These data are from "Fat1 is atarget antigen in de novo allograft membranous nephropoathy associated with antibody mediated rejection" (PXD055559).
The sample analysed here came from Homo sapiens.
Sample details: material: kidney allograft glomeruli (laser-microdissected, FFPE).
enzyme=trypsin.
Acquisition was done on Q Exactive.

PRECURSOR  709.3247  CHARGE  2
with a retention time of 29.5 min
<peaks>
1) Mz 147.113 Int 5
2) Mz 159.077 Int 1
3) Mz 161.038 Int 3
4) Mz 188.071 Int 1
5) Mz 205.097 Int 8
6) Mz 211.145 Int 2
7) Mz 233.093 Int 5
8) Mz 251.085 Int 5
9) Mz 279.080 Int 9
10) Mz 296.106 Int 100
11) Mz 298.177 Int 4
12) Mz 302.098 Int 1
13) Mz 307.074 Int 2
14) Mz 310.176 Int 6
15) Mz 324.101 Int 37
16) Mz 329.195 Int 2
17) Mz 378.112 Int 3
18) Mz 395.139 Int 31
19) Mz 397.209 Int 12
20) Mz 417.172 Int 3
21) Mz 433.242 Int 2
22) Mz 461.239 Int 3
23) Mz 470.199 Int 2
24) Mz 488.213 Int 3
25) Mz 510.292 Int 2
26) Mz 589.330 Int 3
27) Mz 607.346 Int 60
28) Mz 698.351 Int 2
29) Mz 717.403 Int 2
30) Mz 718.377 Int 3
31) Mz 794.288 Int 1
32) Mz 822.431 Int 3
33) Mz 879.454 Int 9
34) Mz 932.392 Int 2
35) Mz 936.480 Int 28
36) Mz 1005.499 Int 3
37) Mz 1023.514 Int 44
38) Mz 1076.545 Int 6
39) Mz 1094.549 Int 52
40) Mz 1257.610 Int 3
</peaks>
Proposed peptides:
1) C(+57.02)YASGGSQPLSYK - 0.99
Mods: carbamidomethylation on C1 | Elemental formula: C61H92N16O21S | Share of listed intensity explained: 88% | Backbone bonds with an ion: 11 of 12 | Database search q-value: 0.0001 | From protein: V-set and immunoglobulin domain-containing protein 8 (VSIG8, P0DPA2) | Measured neutral mass: 1416.635 Da
Fragment ions:
147.113  y1
310.176  y2
397.209  y3
510.292  y4
607.346  y5
822.431  y7
879.454  y8
936.480  y9
1023.514  y10
1094.549  y11
1257.610  y12
324.101  b2
395.139  b3
589.330  y5-H2O
718.377  y6-NH3
1005.499  y10-H2O
1076.545  y11-H2O
296.106  a2
159.077  int. AS
211.145  int. PL
298.177  int. PLS
461.239  int. PLSY